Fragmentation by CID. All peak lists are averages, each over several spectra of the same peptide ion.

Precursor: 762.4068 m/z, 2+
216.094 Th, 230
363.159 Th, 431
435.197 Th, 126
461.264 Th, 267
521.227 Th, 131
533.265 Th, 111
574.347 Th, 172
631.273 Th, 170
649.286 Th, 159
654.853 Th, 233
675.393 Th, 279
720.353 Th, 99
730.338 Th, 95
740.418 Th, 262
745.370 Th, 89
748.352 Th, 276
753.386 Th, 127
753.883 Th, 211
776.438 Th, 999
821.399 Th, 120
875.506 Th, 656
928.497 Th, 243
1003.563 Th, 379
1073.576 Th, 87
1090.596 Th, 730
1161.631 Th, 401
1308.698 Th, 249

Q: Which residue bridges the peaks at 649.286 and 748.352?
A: Measured gap 99.066 versus residue mass 99.068: a match to valine (V).

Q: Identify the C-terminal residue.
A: Residue: lysine (K).

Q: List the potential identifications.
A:
1) SQFASQVTTINSLK: 99%

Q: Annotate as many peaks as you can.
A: y7 (776.438) | y10 (1090.596) | y8 (875.506) | b3 (363.159) | y11 (1161.631) | y9 (1003.563) | y6 (675.393) | b7 (748.352) | y4 (461.264) | y12 (1308.698) | y12++ (654.853) | b2 (216.094) | precursor-NH3++ (753.883) | y5 (574.347) | b6-H2O (631.273) | b6 (649.286) | b5 (521.227) | precursor-H2O++ (753.386) | a7 (720.353) | b7-H2O (730.338) | y10-NH3 (1073.576)